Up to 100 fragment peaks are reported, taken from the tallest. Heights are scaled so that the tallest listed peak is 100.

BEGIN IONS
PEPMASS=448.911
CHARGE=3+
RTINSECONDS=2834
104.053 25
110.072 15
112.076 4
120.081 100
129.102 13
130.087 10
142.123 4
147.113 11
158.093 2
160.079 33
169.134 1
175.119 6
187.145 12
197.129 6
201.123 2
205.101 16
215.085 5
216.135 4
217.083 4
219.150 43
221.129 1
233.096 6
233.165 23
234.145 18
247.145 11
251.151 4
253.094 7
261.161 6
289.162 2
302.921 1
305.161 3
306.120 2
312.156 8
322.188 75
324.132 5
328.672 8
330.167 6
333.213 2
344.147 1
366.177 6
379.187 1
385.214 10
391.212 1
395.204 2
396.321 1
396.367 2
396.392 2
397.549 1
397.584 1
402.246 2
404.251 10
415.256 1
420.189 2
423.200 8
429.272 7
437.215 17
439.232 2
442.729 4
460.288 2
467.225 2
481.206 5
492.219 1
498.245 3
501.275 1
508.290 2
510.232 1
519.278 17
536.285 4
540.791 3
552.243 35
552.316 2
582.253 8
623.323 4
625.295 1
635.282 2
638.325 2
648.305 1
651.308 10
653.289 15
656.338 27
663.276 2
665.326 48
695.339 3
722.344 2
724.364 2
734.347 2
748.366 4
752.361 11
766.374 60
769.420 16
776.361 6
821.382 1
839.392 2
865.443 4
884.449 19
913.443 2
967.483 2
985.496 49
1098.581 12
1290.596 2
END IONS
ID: VFLTDLHDAVSK (confidence 0.99)
Monoisotopic mass: 1343.7085 Da | Intensity explained: 52% | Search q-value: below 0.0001 | Protein: Methyl-accepting chemotaxis protein (FUT82_16140, A0A0B7GWI5) | Location: 279-290 | Neutral mass: 1343.711 Da | Order not fixed by the main ion series: none
Peak annotations: 110.072 [Imm-H], 120.081 [Imm-F], 129.102 [y1-H2O], 130.087 [y1-NH3], 147.113 [y1], 216.135 [y2-H2O], 217.083 [internal TD], 219.150 [a2], 233.165 [internal FL-CO], 234.145 [y2], 247.145 [b2], 251.151 [internal LH], 253.094 [internal HD], 261.161 [internal FL], 312.156 [internal LTD-H2O], 324.132 [internal HDA], 328.672 [y6++], 330.167 [internal LTD], 333.213 [y3], 366.177 [internal DLH], 385.214 [y7++], 404.251 [y4], 423.200 [internal HDAV], 437.215 [internal LHDA], 442.729 [y8++], 467.225 [internal TDLH], 481.206 [internal DLHD], 519.278 [y5], 540.791 [y10-H2O++], 623.323 [y11++], 638.325 [y6-H2O], 656.338 [y6], 769.420 [y7], 884.449 [y8], 967.483 [y9-H2O], 985.496 [y9], 1098.581 [y10]

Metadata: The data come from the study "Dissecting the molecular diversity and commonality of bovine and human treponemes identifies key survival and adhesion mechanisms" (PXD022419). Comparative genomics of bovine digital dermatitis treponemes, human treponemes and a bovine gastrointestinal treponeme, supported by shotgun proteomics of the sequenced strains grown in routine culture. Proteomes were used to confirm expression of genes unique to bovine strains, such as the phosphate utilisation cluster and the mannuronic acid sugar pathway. Sample details: organism: Treponema phagedenis; material: cell pellet. Cleaved with trypsin. The experiment used Q Exactive as its mass spectrometer.